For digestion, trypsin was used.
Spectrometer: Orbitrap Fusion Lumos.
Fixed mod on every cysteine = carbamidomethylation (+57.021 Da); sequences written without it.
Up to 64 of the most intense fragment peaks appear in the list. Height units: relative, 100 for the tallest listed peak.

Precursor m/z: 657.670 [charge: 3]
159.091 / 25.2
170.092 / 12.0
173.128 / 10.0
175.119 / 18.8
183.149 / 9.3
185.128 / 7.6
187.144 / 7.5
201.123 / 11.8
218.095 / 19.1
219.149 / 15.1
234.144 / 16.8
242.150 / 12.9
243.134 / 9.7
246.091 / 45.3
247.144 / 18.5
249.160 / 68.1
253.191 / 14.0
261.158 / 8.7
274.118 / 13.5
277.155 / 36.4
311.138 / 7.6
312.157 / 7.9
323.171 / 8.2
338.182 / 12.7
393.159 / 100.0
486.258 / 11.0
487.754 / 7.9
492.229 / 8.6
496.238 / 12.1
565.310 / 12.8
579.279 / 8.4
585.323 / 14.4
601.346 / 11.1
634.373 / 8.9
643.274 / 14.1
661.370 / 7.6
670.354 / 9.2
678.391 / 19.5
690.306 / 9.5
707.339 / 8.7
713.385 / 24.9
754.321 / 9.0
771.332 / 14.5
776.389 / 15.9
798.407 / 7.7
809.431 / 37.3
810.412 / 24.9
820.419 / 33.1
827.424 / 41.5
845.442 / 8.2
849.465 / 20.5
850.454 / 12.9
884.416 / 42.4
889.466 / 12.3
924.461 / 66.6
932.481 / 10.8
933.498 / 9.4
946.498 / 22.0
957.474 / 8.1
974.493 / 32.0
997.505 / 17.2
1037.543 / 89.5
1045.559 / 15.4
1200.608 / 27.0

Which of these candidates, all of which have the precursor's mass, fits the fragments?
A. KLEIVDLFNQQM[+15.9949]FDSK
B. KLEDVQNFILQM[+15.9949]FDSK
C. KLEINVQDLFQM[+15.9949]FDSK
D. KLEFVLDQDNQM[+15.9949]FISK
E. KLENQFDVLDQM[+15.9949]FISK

KLEDVQNFILQM[+15.9949]FDSK (B).

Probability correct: 99%
Assignments: 884.416 = y7, 827.424 = b7, 820.419 = y7-CH4SO, 974.493 = b8, 713.385 = b6, 946.498 = a8, 997.505 = y8, 234.144 = y2, 771.332 = y6, 585.323 = b5, 643.274 = y5, 496.238 = y4, 486.258 = b4, 933.498 = y8-CH4SO, 707.339 = y6-CH4SO, 579.279 = y5-CH4SO, 957.474 = b8-NH3, 487.754 = b8++